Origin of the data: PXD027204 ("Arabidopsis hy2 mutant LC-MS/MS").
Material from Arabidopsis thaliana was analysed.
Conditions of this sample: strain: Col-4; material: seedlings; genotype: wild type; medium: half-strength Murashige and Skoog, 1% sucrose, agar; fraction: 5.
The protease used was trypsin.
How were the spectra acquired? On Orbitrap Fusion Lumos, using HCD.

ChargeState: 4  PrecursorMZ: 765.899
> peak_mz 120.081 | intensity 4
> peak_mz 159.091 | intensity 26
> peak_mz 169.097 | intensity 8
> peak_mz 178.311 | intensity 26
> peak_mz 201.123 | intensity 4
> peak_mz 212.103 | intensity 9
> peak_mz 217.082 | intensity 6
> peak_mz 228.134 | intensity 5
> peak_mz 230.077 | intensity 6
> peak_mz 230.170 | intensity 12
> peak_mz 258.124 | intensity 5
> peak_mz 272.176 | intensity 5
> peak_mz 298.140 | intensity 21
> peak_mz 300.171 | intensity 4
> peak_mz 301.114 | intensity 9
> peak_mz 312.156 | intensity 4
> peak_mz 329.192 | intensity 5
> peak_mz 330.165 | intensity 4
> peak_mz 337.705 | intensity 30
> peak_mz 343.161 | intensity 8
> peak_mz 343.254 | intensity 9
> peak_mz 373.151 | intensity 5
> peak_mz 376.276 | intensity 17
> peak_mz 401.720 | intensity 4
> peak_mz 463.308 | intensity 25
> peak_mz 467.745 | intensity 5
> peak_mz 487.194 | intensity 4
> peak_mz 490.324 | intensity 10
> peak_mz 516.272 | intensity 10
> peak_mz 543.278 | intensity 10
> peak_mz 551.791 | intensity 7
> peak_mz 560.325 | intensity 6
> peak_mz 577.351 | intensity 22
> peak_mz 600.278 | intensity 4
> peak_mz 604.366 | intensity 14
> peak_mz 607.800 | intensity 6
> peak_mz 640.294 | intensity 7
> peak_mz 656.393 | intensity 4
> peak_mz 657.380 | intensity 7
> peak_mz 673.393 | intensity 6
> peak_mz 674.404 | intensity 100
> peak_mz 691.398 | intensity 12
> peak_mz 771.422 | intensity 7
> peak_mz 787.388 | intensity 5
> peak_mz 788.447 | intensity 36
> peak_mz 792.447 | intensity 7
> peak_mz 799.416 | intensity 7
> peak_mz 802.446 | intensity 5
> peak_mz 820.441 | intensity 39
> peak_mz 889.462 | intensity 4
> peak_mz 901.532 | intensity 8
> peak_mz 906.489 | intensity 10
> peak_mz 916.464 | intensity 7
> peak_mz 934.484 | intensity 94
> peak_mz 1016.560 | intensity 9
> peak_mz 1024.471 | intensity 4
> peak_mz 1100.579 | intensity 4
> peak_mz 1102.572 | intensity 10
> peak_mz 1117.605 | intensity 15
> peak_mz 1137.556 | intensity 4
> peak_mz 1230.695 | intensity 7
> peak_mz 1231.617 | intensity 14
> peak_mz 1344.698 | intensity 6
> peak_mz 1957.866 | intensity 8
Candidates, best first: {"(tmt)-LFNSENPAELNDAWLTDINPNSK(tmt)": 0.99}
Modified residues: a TMT 6/10/11-plex tag on the N-terminus and a TMT 6/10/11-plex tag on K23; Intensity explained: 85%; Precursor neutral mass: 3059.567 Da; Residues whose order the peaks leave open: P7-A8, N11-W14
Fragment ions: 120.081 [immonium F] | 159.091 [immonium W] | 169.097 [internal PA] | 212.103 [internal NP] | 217.082 [internal SE] | 228.134 [internal LN] | 230.077 [internal ND] | 230.170 [intact tag] | 258.124 [internal AW] | 272.176 [internal WL-28] | 298.140 [internal PAE] | 300.171 [internal WL] | 301.114 [internal NDA] | 312.156 [internal LTD-18] | 329.192 [y4-17^2] | 330.165 [internal LTD] | 337.705 [y4^2] | 343.161 [internal LND] | 343.254 [b1] | 373.151 [internal DAW] | 376.276 [y1] | 463.308 [y2] | 487.194 [internal NDAW] | 490.324 [b2] | 560.325 [y3-17] | 577.351 [y3] | 604.366 [b3] | 640.294 [internal PAELND] | 656.393 [y4-18] | 657.380 [y4-17] | 673.393 [b4-18] | 674.404 [y4] | 691.398 [b4] | 771.422 [y5-17] | 788.447 [y5] | 792.447 [a5] | 820.441 [b5] | 901.532 [y6] | 906.489 [a6] | 934.484 [b6] | 1016.560 [y7] | 1100.579 [y8-17] | 1102.572 [b8] | 1117.605 [y8] | 1230.695 [y9] | 1231.617 [b9] | 1344.698 [b10]